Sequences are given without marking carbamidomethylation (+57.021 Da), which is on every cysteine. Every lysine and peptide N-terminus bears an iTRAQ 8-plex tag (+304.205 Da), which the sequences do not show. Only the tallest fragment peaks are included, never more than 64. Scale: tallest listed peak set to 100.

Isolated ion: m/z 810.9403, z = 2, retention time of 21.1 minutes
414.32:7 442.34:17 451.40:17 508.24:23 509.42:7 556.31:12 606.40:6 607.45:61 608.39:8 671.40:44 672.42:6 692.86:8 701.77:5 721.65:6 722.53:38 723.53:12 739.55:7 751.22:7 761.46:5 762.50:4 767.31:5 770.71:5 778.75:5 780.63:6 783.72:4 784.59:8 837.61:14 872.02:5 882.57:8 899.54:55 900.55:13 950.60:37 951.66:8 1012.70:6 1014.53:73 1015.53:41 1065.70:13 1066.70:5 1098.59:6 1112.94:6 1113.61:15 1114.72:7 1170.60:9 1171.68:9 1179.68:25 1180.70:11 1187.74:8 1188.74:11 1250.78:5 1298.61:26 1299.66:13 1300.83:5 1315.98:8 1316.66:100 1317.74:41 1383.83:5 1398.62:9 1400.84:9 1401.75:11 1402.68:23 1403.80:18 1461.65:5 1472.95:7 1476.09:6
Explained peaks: y1 +K (451.40); y3 +VG (607.45); y4 +D (722.53); y5 +D (837.61); y6 +L (950.60); y7 +D (1065.70); y8 +N (1179.68); b1 +H (442.34); b2 +N (556.31); b3 +D (671.40); b4 +L (784.59); b5 +D (899.54); b6 +D (1014.53); b7 +V (1113.61); b8 +G (1170.60); b5-17 (882.57); a1 (414.32); y3 M+1 (608.39); b3 M+1 (672.42); y4 M+1 (723.53); b5 M+1 (900.55); y6 M+1 (951.66); b6 M+1 (1015.53); y7 M+1 (1066.70); b7 M+1 (1114.72); y8 M+1 (1180.70)
Rank 1: HNDLDDVGK [0.99]
Chemical formula: C55[13C]14H113N19[15N]2O23; Theoretical neutral mass: 1619.8729 Da; Share of listed intensity explained: 56%; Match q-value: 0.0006; From protein: Alanine--tRNA ligase, cytoplasmic (Aars1, P50475); Stretches of unproven order: none

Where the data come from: The analysed material came from Rattus rattus. Experimental condition: material: INS-1E insulinoma cells; strain: INS-1E. Proteins were digested with trypsin. The spectra come from LTQ Orbitrap Velos, and fragmentation was by CID. The fragment scans are low resolution (about ±0.5 m/z).